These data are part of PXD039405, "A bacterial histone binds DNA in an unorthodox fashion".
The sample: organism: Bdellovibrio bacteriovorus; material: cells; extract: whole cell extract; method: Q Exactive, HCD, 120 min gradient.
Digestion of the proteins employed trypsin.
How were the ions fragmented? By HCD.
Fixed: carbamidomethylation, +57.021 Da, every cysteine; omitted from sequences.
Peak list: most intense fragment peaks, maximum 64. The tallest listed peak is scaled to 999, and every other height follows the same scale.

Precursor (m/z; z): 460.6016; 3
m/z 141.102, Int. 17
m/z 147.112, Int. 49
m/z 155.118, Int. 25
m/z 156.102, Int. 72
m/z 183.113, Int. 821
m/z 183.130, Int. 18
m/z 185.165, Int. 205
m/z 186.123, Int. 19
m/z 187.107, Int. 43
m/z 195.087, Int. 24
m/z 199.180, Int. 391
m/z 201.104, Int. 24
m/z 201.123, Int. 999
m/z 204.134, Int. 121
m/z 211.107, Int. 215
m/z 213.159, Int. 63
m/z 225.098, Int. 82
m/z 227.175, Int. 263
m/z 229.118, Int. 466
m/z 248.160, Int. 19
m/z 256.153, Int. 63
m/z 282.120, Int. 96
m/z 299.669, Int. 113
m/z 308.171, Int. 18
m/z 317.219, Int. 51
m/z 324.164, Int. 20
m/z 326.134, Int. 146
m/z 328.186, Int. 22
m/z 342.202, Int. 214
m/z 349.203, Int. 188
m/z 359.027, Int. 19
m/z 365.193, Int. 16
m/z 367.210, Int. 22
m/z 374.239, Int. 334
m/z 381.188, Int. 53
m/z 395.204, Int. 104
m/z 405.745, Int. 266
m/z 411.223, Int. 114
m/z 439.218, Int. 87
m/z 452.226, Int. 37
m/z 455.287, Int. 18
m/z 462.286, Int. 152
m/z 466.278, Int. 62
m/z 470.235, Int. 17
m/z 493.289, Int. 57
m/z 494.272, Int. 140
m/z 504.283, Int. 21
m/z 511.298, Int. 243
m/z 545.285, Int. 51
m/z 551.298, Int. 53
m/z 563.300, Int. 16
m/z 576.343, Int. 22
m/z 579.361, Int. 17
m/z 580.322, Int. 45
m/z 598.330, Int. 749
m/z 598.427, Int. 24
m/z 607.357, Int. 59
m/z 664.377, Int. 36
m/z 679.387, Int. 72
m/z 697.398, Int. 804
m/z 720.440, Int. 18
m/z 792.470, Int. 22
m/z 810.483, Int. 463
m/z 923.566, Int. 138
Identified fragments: y1 +K = 147.112, y2 +G = 204.134, y3 +L = 317.219, y4 +G = 374.239, y5 +H = 511.298, y5^2 = 256.153, y6 +S = 598.330, y6^2 = 299.669, y7 +V = 697.398, y7^2 = 349.203, y8 +L = 810.483, y8^2 = 405.745, y9 +L = 923.566, y9^2 = 462.286, y11^2 +DL = 576.343, b2 +EV = 229.118, y2-H2O = 186.123, y2-NH3 = 187.107, y5-NH3 = 494.272, y6-H2O = 580.322, y7-H2O = 679.387, y8-H2O = 792.470, b2-H2O = 211.107, b3-H2O = 326.134, b4-H2O = 439.218, a2 = 201.123, int. LV-CO = 185.165, int. HG = 195.087, int. LL-CO = 199.180, int. LV = 213.159, int. SH = 225.098, int. LL = 227.175, int. SHG = 282.120, int. HGL = 308.171, int. VSH = 324.164, int. VDL = 328.186, int. DLL = 342.202, int. HGLG = 365.193, int. VSHG = 381.188, int. SHGL = 395.204, int. DLLL = 455.287
Sequence: EVDLLLVSHGLGK, 0.99
Modified residues: none
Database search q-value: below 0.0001
Protein: Pyruvate kinase (B9G79_08650, A0A1Z3N867)
Neutral mass: 1378.783 Da